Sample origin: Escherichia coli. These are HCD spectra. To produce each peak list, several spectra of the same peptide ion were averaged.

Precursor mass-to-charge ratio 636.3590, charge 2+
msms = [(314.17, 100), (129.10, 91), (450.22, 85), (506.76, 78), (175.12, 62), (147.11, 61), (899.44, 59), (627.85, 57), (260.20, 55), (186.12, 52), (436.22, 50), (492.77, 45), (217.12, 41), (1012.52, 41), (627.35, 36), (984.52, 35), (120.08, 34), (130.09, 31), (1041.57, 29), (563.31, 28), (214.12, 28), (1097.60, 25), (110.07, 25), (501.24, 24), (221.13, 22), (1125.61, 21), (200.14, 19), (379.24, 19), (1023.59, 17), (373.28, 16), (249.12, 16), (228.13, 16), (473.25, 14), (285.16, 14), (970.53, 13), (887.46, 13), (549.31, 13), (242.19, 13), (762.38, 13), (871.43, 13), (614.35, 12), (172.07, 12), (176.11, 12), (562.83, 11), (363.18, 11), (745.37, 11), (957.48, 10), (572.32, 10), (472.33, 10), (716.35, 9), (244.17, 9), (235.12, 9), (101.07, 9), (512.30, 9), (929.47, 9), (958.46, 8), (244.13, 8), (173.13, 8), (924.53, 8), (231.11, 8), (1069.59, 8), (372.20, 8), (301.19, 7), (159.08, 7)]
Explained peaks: 129.10 = y1-H2O | 450.22 = b7²⁺ | 506.76 = b8²⁺ | 147.11 = y1 | 899.44 = b7 | 627.85 = parent-NH3²⁺ | 260.20 = y2 | 1012.52 = b8 | 627.35 = parent-H2O²⁺ | 984.52 = a8 | 120.08 = imm. F | 130.09 = y1-NH3 | 563.31 = b9²⁺ | 1097.60 = a9 | 110.07 = imm. H | 221.13 = a2 | 1125.61 = b9 | 1023.59 = y8 | 373.28 = y3 | 249.12 = b2 | 242.19 = y2-H2O | 762.38 = b6 | 871.43 = a7 | 562.83 = y9²⁺ | 512.30 = y8²⁺ | 924.53 = y7 | 231.11 = b2-H2O
Rank 1: FTVEREHLLK
Match confidence: 99%
Alternatives: none found
Modifications: none; Molecular formula: C58H94N16O16; Theoretical neutral mass: 1270.7034 Da; Cleavages seen: 7 of 9; Organism: Escherichia coli; Order not fixed by the main ion series: E4-E6